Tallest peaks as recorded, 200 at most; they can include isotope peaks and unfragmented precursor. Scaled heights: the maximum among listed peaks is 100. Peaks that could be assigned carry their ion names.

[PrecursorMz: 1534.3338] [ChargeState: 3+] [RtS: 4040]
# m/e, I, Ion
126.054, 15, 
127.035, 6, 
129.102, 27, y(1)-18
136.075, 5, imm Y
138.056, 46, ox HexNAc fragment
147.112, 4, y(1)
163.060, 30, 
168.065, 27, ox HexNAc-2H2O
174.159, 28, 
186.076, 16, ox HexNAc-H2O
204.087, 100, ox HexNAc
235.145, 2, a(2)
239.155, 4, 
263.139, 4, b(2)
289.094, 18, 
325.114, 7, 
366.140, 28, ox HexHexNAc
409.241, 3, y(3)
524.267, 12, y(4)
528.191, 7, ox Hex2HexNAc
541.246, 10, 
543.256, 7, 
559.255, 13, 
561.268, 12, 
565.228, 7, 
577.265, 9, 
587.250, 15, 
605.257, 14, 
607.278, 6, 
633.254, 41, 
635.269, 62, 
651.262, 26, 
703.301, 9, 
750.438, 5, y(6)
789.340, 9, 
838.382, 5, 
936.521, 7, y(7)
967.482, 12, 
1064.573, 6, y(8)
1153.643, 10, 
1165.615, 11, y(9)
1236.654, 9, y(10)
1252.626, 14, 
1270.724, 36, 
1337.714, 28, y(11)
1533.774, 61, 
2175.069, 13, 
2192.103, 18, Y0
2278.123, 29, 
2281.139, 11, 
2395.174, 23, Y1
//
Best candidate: YVYNDTVTATQWLIDYVK plus an N-glycan near 2409 Da; its composition is open, probability 0.90
Neutral mass: 4599.980 Da

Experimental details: The protease used was trypsin.